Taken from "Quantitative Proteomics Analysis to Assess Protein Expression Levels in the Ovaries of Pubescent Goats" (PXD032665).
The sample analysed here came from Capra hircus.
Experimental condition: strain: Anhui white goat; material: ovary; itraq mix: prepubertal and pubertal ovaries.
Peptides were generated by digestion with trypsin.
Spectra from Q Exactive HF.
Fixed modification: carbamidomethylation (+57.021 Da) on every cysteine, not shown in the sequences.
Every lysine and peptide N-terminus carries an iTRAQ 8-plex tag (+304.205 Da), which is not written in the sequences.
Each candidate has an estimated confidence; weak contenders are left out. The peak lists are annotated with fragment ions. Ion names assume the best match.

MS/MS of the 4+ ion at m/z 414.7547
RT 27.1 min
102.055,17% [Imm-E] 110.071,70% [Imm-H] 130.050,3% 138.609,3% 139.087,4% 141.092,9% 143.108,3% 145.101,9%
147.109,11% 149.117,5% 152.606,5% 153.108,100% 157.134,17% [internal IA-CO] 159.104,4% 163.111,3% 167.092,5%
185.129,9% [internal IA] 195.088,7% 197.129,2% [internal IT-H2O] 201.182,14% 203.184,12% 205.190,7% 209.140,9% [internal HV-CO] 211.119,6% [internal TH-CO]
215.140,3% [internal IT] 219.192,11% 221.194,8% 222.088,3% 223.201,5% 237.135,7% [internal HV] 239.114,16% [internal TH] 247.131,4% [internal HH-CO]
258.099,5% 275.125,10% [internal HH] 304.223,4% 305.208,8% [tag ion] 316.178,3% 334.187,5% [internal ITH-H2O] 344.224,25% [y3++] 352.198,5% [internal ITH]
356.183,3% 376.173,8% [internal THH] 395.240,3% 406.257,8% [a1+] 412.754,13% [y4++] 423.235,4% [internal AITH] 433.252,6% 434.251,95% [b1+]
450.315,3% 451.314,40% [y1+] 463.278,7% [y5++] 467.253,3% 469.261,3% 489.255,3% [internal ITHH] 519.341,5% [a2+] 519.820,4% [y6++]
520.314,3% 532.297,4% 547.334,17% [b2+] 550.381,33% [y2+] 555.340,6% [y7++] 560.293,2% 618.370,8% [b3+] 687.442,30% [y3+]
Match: EIAITHHVK (almost certain, 99%)
Modified residues: only the fixed ones
Molecular formula: C61[13C]14H126N20[15N]2O19
Intensity explained: 64%
Bond coverage: 8 of 8
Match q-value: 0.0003
Protein's organism: Capra hircus
Residues whose order the peaks leave open: none